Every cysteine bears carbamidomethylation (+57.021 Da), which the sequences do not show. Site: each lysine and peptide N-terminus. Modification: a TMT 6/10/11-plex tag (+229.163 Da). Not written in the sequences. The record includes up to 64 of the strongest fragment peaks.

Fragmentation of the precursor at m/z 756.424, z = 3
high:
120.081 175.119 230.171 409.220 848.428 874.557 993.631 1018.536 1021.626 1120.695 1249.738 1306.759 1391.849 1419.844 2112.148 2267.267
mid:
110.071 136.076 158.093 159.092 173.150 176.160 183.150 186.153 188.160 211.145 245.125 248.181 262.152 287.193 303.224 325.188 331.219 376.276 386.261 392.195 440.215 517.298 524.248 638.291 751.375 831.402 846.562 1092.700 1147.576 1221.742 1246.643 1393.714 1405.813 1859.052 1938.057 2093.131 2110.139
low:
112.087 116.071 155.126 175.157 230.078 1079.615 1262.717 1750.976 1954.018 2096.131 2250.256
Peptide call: TWKFVEGLPINDFSR (very high)
Mods: only the fixed ones
Monoisotopic mass: 2266.2516 Da
Bond coverage: 14 of 14
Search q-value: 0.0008
From protein: Malate dehydrogenase, cytoplasmic (MDH1, P40925)
Location: 296-310
Organism: Homo sapiens
Precursor neutral mass: 2266.250 Da
Order not shown by the fragments: none
Peaks accounted for:
  112.087 imm R-NH3
  120.081 imm F
  158.093 y1-NH3+
  159.092 imm W
  175.119 y1+
  183.150 LP-CO internal
  211.145 LP internal
  230.078 ND internal
  230.171 whole tag
  245.125 y2-NH3+
  262.152 y2+
  303.224 a1+
  325.188 PIN internal
  331.219 b1+
  392.195 y3-NH3+
  409.220 y3+
  440.215 PIND internal
  517.298 b2+
  524.248 y4+
  638.291 y5+
  751.375 y6+
  831.402 y7-NH3+
  846.562 a3+
  848.428 y7+
  874.557 b3+
  993.631 a4+
  1018.536 y9+
  1021.626 b4+
  1092.700 a5+
  1120.695 b5+
  1147.576 y10+
  1221.742 a6+
  1246.643 y11+
  1249.738 b6+
  1306.759 b7+
  1391.849 a8+
  1393.714 y12+
  1419.844 b8+
  1750.976 y13+
  1859.052 b12+
  2267.267 precursor+

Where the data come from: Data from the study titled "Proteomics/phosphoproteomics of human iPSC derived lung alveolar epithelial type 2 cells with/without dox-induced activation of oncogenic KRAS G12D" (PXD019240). The specimen is from Homo sapiens. Conditions of this sample: strain: iPSC line with NKX2-1 GFP and SFTPC tdTomato reporters; material: iPSC-derived alveolar epithelial type 2 cells; genotype: doxycycline-inducible KRAS G12D in AAVS1; extract: whole proteome; tmt mix: doxycycline vs vehicle. Proteins were proteolysed with trypsin. The instrument used was Q Exactive HF-X. Fragments with a clear isotope pattern were recalculated as singly charged ions.